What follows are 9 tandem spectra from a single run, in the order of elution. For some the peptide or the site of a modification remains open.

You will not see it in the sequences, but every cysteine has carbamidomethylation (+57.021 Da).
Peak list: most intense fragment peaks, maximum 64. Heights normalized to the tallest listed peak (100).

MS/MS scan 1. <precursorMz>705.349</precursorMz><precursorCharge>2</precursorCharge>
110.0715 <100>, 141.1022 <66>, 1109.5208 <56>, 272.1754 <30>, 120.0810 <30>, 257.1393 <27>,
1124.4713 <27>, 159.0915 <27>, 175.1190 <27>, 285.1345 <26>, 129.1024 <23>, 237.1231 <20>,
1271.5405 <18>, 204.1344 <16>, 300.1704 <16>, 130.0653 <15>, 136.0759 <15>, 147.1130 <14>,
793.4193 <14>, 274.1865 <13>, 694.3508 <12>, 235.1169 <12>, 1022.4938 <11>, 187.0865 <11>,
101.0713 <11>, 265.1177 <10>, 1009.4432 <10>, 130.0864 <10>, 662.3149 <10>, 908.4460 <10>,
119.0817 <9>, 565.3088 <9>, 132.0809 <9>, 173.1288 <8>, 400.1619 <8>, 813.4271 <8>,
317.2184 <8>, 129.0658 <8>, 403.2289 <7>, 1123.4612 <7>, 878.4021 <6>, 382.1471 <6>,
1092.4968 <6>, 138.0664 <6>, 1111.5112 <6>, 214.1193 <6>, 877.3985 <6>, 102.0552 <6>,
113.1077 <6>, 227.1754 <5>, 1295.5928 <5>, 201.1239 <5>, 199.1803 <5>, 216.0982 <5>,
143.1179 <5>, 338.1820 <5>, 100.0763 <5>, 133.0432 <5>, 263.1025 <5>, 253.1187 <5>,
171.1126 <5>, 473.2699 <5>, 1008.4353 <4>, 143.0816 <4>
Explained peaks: E immonium at 102.06; Y immonium at 136.08; W immonium at 159.09; y(1) at 175.12; a(2) at 272.18; b(2) at 300.17; y(2) at 338.18; y(4) at 565.31; y(5) at 694.35; y(6) at 793.42; y(7) at 908.45; y(8) at 1022.49; y(9)-17 at 1092.50; y(9) at 1109.52; y(10) at 1295.59
Potential peptides:
* IWSNDVENLYR isolated at M+1, probability 99%
Modified residues: none
Theoretical neutral mass: 1407.6783 Da
Residues whose order the peaks leave open: N8-L9

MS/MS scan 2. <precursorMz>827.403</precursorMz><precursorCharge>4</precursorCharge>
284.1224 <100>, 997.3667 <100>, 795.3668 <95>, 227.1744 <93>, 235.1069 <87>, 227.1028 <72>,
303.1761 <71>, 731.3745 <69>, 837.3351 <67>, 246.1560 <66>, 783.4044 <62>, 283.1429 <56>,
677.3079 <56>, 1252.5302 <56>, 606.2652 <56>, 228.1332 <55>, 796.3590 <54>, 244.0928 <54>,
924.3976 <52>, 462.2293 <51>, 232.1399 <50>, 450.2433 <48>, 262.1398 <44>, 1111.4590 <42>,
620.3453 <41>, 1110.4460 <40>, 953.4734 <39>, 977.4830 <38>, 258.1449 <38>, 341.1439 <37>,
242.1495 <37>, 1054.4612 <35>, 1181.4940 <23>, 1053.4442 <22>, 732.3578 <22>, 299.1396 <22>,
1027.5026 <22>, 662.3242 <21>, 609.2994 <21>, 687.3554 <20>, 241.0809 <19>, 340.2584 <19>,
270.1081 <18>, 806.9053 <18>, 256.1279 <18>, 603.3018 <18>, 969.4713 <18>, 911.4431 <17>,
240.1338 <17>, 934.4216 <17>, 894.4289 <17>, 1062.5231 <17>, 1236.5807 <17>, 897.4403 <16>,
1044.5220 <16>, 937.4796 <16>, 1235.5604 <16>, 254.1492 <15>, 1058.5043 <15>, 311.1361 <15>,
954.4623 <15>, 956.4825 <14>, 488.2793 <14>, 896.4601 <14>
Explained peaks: b(2) at 227.17; internal AVG at 228.13; internal VAA at 242.15; y(2) at 262.14; y(5) at 606.27; y(6) at 677.31; b(14)^2 at 806.91; y(7) at 837.34; b(8) at 956.48; b(18)^2 at 977.48; y(8) at 997.37; y(20)-18^2 at 1058.50; y(9) at 1110.45; y(9)+i at 1111.46; y(10) at 1181.49; y(11) at 1252.53
Potential peptides:
* ILQHFSTESKPICAVGQGVAALCCATNEDK isolated at M+2, probability 90%
Modified residues: only the fixed ones
Theoretical neutral mass: 3303.5686 Da
Residues whose order the peaks leave open: Q3-E8, S9-A14, V15-G18, T26-E28, D29-K30

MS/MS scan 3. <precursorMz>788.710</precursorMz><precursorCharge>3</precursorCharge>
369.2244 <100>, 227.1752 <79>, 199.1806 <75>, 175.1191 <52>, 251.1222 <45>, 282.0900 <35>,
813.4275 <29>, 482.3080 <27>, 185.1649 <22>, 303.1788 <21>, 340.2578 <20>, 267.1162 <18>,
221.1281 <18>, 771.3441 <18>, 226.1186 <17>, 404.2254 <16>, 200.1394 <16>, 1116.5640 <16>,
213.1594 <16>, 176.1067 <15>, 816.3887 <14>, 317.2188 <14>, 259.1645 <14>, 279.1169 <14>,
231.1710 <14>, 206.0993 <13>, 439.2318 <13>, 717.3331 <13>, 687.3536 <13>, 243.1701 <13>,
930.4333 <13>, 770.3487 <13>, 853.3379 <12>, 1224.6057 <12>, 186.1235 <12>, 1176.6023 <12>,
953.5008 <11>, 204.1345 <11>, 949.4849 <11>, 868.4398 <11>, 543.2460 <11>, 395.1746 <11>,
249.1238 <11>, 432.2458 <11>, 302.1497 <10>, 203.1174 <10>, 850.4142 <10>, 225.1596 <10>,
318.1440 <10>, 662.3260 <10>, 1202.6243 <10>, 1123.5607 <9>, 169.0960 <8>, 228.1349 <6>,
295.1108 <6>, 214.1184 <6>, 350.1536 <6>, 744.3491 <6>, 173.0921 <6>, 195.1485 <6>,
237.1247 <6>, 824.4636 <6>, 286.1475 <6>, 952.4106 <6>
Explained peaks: y(1) at 175.12; internal PAG at 226.12; internal PGY at 318.14; y(3) at 369.22; y(7)-17^2 at 404.23; internal PAGNV at 439.23; y(4) at 482.31; b(8) at 816.39; y(7) at 824.46; b(9) at 930.43; y(8) at 953.50; y(9) at 1116.56
Potential peptides:
* YDPAGNVVNPGYYEENVLPPR isolated at M+1, probability 55%
* YDPAGNVVN(deam)PGYYEENVLPPR, probability 30%
The 1 Da shift has two readings: isotope or deamidation.

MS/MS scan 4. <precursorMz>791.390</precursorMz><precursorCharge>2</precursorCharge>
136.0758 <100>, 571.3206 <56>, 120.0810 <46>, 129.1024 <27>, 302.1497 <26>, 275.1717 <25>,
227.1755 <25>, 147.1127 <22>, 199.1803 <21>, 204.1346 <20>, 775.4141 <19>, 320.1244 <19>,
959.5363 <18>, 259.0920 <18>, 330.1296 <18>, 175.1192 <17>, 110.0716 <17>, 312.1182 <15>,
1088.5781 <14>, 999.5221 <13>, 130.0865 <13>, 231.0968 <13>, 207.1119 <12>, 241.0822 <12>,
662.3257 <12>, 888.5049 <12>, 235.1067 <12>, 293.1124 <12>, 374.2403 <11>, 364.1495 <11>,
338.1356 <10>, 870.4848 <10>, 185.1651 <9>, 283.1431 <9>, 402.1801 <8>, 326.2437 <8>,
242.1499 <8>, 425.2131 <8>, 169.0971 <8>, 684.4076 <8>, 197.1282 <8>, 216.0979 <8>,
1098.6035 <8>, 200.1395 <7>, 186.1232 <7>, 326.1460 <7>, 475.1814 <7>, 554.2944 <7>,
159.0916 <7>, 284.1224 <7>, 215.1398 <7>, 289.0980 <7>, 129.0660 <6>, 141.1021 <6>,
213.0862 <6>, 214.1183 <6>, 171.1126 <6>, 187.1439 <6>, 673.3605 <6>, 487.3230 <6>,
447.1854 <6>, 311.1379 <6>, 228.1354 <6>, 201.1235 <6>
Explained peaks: y(1)-18 at 129.10; y(1)-17 at 130.09; Y immonium at 136.08; y(1) at 147.11; y(2)-18 at 186.12; y(2) at 204.13; internal VAG at 228.14; a(2) at 231.10; b(2)-18 at 241.08; b(2) at 259.09; y(3) at 275.17; b(3)-18 at 312.12; b(3) at 330.13; internal EAY at 364.15; y(4) at 374.24; internal ICQ at 402.18; b(4)-18 at 475.18; y(5) at 487.32; y(7) at 775.41; y(8) at 888.50; y(9) at 959.54; y(10) at 1088.58
Potential peptides:
* EEAYEAICQLVAGK isolated at M+1, probability 99%
Modified residues: only the fixed ones
Theoretical neutral mass: 1579.7552 Da
Residues whose order the peaks leave open: C8-Q9

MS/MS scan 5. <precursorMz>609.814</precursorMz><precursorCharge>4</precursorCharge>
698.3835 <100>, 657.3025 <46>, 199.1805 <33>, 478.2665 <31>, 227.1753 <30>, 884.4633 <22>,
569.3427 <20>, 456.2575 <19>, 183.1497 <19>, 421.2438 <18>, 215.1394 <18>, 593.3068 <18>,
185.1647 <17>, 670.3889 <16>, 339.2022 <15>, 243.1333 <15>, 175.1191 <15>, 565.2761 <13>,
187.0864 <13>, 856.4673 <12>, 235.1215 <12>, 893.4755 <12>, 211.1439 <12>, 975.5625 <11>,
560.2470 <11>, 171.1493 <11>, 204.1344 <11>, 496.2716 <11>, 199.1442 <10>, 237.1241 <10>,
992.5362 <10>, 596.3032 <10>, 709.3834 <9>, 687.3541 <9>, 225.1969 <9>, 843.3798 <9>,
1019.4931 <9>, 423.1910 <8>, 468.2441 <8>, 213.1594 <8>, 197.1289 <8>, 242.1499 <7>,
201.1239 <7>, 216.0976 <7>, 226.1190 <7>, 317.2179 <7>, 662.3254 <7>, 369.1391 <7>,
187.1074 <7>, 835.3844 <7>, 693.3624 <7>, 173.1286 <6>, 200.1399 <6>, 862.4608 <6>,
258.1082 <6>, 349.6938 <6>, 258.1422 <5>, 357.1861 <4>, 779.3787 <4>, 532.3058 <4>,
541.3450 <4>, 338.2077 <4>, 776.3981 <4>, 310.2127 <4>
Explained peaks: y(2)-18 at 258.14; internal PLQ at 339.20; b(6)^2 at 349.69; b(3) at 357.19; y(3) at 423.19; b(4) at 456.26; internal PLQE at 468.24; a(5) at 541.35; y(4) at 560.25; b(5) at 569.34; y(5)-64 at 593.31; internal PLQEQ at 596.30; y(5) at 657.30; a(6) at 670.39; b(6) at 698.38; internal PLQEQL at 709.38; y(12)^2 at 776.40; y(6)-64 at 779.38; y(6) at 843.38; a(7) at 856.47; b(7) at 884.46
Potential peptides:
* RAEVLEWPLQEQLWPHM(ox)EK isolated at M+1, probability 98%
Modified residues: oxidation on M17
Theoretical neutral mass: 2434.2104 Da
Residues whose order the peaks leave open: R1-E3, P8-L13, M17-K19

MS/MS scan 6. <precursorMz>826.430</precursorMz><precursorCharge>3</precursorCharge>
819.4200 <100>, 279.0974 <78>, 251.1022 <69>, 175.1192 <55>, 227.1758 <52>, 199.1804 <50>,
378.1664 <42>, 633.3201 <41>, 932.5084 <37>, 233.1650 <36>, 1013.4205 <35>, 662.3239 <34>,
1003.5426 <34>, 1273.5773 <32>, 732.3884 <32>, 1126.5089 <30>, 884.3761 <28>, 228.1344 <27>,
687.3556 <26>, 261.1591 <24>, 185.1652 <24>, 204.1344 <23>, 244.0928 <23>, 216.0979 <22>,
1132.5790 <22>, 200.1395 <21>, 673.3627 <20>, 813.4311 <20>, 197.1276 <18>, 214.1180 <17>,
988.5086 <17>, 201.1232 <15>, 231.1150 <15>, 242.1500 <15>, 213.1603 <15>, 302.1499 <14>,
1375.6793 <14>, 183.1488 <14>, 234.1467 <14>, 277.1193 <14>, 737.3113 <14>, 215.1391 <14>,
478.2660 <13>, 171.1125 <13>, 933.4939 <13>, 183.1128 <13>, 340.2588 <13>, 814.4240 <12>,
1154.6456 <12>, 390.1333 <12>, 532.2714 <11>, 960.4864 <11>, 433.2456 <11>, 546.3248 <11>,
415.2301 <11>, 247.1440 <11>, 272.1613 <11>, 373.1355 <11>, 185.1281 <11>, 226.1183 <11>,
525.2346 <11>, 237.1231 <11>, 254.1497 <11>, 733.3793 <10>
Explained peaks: y(1) at 175.12; a(2) at 233.17; internal GAI at 242.15; internal DGA at 244.09; internal AIS-18 at 254.15; b(2) at 261.16; internal AIS at 272.16; internal NEE at 373.14; b(4)-18 at 415.23; b(4) at 433.25; y(4) at 532.27; b(5) at 546.32; y(5) at 633.32; y(6) at 732.39; y(7) at 819.42; y(8) at 932.51; b(10) at 988.51; y(9) at 1003.54; y(10) at 1132.58; y(12) at 1375.68
Potential peptides:
* FLTALAQDGAINEEAISVTELDR isolated at M+1, probability 98%
Modified residues: none
Theoretical neutral mass: 2475.2493 Da
Residues whose order the peaks leave open: F1-L2, T3-A4, A6-A10, N12-E13, E20-D22

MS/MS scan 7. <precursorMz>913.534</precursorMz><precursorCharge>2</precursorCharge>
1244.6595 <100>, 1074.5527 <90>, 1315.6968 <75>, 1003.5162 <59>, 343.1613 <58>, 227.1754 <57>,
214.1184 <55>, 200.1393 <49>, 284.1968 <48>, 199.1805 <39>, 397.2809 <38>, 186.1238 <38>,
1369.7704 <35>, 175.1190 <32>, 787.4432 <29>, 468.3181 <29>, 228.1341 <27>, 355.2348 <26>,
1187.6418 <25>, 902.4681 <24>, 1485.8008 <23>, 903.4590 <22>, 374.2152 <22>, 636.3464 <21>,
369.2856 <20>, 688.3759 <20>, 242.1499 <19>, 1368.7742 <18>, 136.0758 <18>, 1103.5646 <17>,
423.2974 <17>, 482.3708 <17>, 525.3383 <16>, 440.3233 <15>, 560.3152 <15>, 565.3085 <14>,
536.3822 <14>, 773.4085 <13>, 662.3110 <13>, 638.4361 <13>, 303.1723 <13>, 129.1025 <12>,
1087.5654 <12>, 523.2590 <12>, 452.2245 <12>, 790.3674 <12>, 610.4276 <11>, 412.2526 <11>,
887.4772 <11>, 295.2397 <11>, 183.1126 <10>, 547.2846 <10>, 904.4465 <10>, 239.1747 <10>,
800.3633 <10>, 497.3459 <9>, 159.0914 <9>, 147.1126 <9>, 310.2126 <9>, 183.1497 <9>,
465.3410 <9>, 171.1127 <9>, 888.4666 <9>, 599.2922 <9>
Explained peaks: internal LG at 171.11; y(1) at 175.12; a(2) at 199.18; internal VQ-28 at 200.14; b(2) at 227.18; internal VQ at 228.13; internal GLA at 242.15; internal LLG at 284.20; internal DVQ at 343.16; internal LGLA at 355.23; a(4) at 369.29; y(3) at 374.22; b(4) at 397.28; y(5) at 560.32; y(6) at 688.38; y(7) at 787.44; y(8) at 902.47; y(9) at 1003.52; y(10) at 1074.55; y(11) at 1187.64; y(12) at 1244.66; y(13) at 1315.70; y(15) at 1485.80
Potential peptides:
* LLLGLAGLATDVQSVAQR isolated at M+1, probability 99%
Modified residues: none
Theoretical neutral mass: 1824.0469 Da
Residues whose order the peaks leave open: S14-V15, A16-Q17

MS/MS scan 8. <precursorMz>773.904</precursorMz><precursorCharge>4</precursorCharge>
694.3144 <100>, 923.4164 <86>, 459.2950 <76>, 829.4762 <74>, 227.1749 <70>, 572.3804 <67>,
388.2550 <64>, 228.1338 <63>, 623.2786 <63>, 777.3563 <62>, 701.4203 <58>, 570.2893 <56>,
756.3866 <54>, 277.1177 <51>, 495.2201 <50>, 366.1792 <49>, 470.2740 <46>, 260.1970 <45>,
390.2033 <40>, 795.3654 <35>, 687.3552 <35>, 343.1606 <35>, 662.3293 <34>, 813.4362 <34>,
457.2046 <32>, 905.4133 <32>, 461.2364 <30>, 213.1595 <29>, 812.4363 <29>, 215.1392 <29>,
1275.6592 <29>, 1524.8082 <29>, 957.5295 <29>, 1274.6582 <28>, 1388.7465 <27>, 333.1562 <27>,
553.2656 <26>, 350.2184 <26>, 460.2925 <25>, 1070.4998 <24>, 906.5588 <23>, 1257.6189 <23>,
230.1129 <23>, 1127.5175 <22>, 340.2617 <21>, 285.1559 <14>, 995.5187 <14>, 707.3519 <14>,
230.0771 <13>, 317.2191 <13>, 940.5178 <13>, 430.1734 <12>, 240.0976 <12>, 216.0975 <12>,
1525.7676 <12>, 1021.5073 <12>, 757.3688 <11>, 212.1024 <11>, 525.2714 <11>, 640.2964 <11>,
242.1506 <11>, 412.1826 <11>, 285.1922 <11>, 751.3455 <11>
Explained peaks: internal TQ-18 at 212.10; internal VL at 213.16; internal QV at 228.13; internal TQ at 230.11; internal IAG at 242.15; y(2) at 260.20; internal GQV at 285.16; internal QFG at 333.16; internal LVH at 350.22; b(3) at 366.18; y(4) at 388.26; y(5) at 459.30; y(9)-18^2 at 470.27; b(4) at 495.22; y(6) at 572.38; b(5) at 623.28; b(6) at 694.31; y(7) at 701.42; b(7)-18 at 777.36; b(7) at 795.37; y(15)^2 at 812.44; y(8) at 829.48; b(8)-18 at 905.41; b(8) at 923.42; y(9)-17 at 940.52; y(9) at 957.53; b(9) at 1070.50; b(10) at 1127.52; y(12)-17 at 1257.62; y(12) at 1274.66; y(12)+i at 1275.66; y(14) at 1524.81
Potential peptides:
* DLHEQATQFGQVLVHLDTTQQEIAGALK isolated at M+2, probability 98%
Modified residues: none
Theoretical neutral mass: 3089.5782 Da
Residues whose order the peaks leave open: D1-H3, Q11-L13, H15-L16, D17-T19, G25-A26, L27-K28

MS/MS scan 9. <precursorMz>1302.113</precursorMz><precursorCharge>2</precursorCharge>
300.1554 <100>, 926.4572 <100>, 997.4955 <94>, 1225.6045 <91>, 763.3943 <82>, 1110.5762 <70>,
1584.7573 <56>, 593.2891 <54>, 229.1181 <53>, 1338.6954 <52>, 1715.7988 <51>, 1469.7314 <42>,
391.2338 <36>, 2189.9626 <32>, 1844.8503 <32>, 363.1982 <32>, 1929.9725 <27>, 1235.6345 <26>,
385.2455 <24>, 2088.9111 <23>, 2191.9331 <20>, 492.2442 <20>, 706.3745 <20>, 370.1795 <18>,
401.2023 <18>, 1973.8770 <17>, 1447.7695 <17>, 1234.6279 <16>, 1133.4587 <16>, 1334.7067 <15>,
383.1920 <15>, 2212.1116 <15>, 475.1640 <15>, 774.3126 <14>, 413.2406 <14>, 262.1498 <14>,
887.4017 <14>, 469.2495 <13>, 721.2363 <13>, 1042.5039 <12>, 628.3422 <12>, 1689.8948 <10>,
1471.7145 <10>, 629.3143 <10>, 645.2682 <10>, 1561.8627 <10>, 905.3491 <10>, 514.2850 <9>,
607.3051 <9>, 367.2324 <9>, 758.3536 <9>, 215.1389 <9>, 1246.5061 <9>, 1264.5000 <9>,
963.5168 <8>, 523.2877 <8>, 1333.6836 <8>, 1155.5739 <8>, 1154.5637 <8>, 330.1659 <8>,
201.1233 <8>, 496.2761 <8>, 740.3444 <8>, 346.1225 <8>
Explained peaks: a(2) at 201.12; internal IT at 215.14; b(2) at 229.12; y(2) at 262.15; b(3) at 300.16; internal ITD at 330.17; internal TDE at 346.12; y(3) at 363.20; a(4) at 385.25; internal DAIT at 401.20; b(4) at 413.24; internal TDEE at 475.16; y(4) at 492.24; b(5)-18 at 496.28; b(5) at 514.29; y(5) at 593.29; b(6) at 629.31; y(6) at 706.37; b(7)-18 at 740.34; b(7) at 758.35; y(7) at 763.39; b(8) at 887.40; y(8) at 926.46; y(9) at 997.50; y(10) at 1110.58; b(10) at 1133.46; y(11) at 1225.60; b(11)-18 at 1246.51; b(11) at 1264.50; y(12) at 1338.70; y(13) at 1469.73; y(14) at 1584.76; y(15) at 1715.80; y(16) at 1844.85; y(17) at 1973.88; y(18) at 2088.91; y(19) at 2189.96
Potential peptides:
* LDAITDEEMDMLDLAYGLTETSR isolated at M+1, probability 90%
Modified residues: none
Theoretical neutral mass: 2601.1826 Da
Residues whose order the peaks leave open: L1-D2, S22-R23

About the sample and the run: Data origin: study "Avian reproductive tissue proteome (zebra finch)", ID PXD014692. The sample was prepared from Taeniopygia guttata. Recorded for this sample: run type: fraction series; extract: RIPA buffer protein extract, SDS-PAGE in-gel tryptic digest. Enzyme: trypsin. The peptide ions were fragmented by HCD; the mass spectrometer was Q Exactive.